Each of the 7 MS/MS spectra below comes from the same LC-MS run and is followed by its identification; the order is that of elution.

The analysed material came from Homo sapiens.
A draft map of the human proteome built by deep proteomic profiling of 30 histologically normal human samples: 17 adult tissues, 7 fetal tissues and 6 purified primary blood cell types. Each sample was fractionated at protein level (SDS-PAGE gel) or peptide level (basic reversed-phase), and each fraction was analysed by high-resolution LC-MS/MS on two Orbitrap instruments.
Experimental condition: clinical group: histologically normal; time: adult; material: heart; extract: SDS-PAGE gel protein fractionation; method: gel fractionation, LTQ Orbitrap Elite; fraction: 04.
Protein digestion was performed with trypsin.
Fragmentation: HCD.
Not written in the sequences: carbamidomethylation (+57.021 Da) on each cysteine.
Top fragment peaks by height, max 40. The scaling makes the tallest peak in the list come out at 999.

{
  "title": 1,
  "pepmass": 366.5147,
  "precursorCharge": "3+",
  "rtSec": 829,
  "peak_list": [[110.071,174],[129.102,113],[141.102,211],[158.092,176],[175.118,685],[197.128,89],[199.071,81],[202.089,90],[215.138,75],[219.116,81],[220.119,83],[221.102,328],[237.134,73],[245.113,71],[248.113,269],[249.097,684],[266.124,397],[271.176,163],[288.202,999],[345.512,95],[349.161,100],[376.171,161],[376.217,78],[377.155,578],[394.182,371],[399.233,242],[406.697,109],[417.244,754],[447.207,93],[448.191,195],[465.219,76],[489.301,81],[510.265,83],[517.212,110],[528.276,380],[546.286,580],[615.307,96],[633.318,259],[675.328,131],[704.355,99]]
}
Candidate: QHQASEEIR
Estimated probability: 99%
Assignments: y1 175.118; y2 288.202; y3 417.244; y4 546.286; y5 633.318; y6 704.355; b2 266.124; b3 394.182; b4 465.219; y1-NH3 158.092; y2-NH3 271.176; y3-H2O 399.233; y4-H2O 528.276; y5-H2O 615.307; b2-H2O 248.113; b2-NH3 249.097; b3-H2O 376.171; b3-NH3 377.155; b4-H2O 447.207; b4-NH3 448.191; imm H 110.071

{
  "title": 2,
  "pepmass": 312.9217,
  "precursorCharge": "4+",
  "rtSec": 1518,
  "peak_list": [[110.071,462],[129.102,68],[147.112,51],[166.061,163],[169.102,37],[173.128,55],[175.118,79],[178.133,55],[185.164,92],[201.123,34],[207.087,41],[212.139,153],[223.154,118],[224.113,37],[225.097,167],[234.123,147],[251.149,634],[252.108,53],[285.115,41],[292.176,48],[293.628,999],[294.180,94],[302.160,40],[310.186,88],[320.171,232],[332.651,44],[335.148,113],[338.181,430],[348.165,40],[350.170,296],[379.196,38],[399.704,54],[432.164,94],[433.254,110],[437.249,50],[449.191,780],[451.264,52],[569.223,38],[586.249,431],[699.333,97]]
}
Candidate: IHSLVLHNCR
Estimated probability: 99%
Assignments: y1 175.118; y2 335.148; y3 449.191; y3++ 225.097; y4 586.249; y4++ 293.628; y5 699.333; y5++ 350.170; y6++ 399.704; y9+++ 379.196; b2 251.149; b3 338.181; b4 451.264; y3-NH3 432.164; y4-NH3 569.223; y4-NH3++ 285.115; b3-H2O 320.171; b4-H2O 433.254; a2 223.154; a3 310.186; int(SL-CO) 173.128; int(SL) 201.123; int(HN-CO) 224.113; int(HN) 252.108; int(HSLV) 437.249; imm H 110.071

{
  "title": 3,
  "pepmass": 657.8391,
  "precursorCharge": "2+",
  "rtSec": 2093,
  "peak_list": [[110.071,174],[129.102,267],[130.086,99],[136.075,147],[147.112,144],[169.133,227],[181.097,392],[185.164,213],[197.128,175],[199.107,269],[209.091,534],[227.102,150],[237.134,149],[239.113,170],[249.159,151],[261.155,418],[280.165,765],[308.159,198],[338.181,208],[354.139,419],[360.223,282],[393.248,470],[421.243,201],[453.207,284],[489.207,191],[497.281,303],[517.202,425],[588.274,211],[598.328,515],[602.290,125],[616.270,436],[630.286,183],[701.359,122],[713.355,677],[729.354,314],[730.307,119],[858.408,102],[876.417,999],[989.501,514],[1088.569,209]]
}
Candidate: EPVLYDTHVNK
Estimated probability: 99%
Assignments: y1 147.112; y2 261.155; y3 360.223; y4 497.281; y5 598.328; y6 713.355; y7 876.417; y8 989.501; y9 1088.569; b2 227.102; y1-H2O 129.102; y1-NH3 130.086; y7-H2O 858.408; b2-H2O 209.091; b3-H2O 308.159; b4-H2O 421.243; a2 199.107; int(PV-CO) 169.133; int(PV) 197.128; int(HV) 237.134; int(TH) 239.113; int(THV) 338.181; int(DTH) 354.139; int(DTHV) 453.207; int(YDTH) 517.202; imm H 110.071; imm Y 136.075

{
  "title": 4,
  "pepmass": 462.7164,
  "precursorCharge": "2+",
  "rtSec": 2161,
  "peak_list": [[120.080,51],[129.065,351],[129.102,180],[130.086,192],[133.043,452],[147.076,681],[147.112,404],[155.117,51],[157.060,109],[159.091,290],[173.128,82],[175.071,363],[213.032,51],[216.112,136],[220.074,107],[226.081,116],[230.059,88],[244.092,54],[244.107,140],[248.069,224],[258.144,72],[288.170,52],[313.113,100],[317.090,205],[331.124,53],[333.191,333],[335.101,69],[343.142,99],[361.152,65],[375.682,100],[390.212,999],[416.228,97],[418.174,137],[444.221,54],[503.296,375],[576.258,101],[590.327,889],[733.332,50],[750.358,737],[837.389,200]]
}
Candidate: SSCSIGWK
Estimated probability: 99%
Assignments: y1 147.112; y2 333.191; y3 390.212; y4 503.296; y5 590.327; y6 750.358; y6++ 375.682; y7 837.389; b2 175.071; b3 335.101; y1-H2O 129.102; y1-NH3 130.086; y6-NH3 733.332; b2-H2O 157.060; b3-H2O 317.090; a2 147.076; int(GW-CO) 216.112; int(SC-CO) 220.074; int(SC-H2O) 230.059; int(GW) 244.107; int(SC) 248.069; int(SIG) 258.144; int(CSI-H2O) 343.142; int(CSI) 361.152; int(CSIG) 418.174; int(SIGW) 444.221; imm C(cam) 133.043; imm W 159.091

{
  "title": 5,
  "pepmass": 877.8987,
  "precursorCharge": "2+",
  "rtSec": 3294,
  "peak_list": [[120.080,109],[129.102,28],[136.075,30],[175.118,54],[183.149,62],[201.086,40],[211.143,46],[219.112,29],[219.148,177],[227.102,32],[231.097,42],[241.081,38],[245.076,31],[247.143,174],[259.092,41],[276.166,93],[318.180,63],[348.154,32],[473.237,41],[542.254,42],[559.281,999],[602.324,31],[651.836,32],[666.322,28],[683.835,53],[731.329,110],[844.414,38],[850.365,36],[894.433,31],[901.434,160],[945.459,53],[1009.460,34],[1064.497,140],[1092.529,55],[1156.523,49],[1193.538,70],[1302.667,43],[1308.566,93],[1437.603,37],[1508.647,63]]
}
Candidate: VFAEN[Deamidated]EYGIGDPGETR
Estimated probability: 99%
Assignments: y1 175.118; y2 276.166; y5 559.281; y7 731.329; y8 844.414; y9 901.434; y10 1064.497; y11 1193.538; y12 1308.566; y13 1437.603; y14 1508.647; b2 247.143; b3 318.180; y5-NH3 542.254; a2 219.148; int(AE) 201.086; int(FA) 219.112; int(ET) 231.097; int(EN[Deamidated]) 245.076; int(FAE) 348.154; imm F 120.080; imm Y 136.075

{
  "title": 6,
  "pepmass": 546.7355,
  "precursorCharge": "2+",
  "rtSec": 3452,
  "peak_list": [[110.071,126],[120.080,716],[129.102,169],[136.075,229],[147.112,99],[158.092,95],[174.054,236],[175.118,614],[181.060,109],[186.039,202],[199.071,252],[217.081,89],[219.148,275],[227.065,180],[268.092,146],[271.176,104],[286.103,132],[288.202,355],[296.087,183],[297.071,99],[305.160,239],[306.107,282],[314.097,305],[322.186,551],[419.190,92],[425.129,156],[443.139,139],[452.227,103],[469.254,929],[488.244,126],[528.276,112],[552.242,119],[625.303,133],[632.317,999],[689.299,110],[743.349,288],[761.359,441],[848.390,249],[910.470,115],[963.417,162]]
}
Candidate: EN[Deamidated]SEYFFR
Estimated probability: 99%
Assignments: y1 175.118; y2 322.186; y3 469.254; y4 632.317; y5 761.359; y6 848.390; y7 963.417; y1-NH3 158.092; y2-NH3 305.160; y3-NH3 452.227; y5-H2O 743.349; b2-H2O 227.065; b3-H2O 314.097; b4-H2O 443.139; a2 217.081; imm F 120.080; imm Y 136.075

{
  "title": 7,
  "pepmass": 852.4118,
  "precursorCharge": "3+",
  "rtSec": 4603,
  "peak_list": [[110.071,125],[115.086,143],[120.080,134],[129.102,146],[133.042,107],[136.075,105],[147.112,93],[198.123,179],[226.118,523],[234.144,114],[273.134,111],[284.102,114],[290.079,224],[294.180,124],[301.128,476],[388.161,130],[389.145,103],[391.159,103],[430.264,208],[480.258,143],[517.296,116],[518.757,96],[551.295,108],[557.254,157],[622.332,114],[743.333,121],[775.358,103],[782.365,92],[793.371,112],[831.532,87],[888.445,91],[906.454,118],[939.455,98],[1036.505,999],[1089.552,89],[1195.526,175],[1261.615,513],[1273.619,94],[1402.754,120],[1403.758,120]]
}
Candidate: EKESATFLCEVPQPSTEAAWFK
Estimated probability: 99%
Assignments: y1 147.112; y2 294.180; y3 480.258; y4 551.295; y5 622.332; y8 939.455; y9 1036.505; y9++ 518.757; y11 1261.615; b5++ 273.134; b7 793.371; b8 906.454; b10 1195.526; y1-H2O 129.102; b7-H2O 775.358; b8-H2O 888.445; int(PQ-CO) 198.123; int(PQ) 226.118; int(CE) 290.079; int(CEV) 389.145; int(PSTEAA) 557.254; imm F 120.080; imm C(cam) 133.042